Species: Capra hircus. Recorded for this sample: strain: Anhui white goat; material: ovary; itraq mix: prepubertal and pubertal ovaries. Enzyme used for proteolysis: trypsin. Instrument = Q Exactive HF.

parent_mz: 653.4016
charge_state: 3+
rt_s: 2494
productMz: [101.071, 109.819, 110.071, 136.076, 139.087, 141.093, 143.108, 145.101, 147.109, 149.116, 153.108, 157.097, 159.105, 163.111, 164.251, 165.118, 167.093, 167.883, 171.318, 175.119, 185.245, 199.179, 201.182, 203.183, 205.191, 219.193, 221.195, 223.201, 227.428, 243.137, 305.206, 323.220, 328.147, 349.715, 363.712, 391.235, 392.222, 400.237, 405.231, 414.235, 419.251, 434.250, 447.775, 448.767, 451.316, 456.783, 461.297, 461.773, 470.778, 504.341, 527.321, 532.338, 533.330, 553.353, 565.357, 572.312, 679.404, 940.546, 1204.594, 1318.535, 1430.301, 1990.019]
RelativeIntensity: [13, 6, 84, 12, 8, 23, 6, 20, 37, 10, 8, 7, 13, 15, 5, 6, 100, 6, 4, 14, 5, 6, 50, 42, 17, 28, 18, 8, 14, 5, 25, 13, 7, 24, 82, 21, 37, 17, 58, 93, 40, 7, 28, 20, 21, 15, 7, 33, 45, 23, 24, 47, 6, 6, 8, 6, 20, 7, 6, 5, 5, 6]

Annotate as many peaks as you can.
451.32 → y1 +K(itraq8)
565.36 → y2 +N
679.40 → y3 +N
419.25 → b1 +(itraq8)-N
532.34 → b2 +L
363.71 → b3++ +H(cam)
414.24 → b4++ +T
940.55 → b5 +L
470.78 → b5++
527.32 → b6++ +I
405.23 → b4-H2O++
461.77 → b5-H2O++
504.34 → a2
110.07 → imm(H)

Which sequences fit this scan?
(itraq8)-NLH(cam)TLILINNK(itraq8)
Conf.: fairly confident

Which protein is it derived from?
Decorin (A0A8C2RH96), residues 107 to 117 (shared; other genes: 6).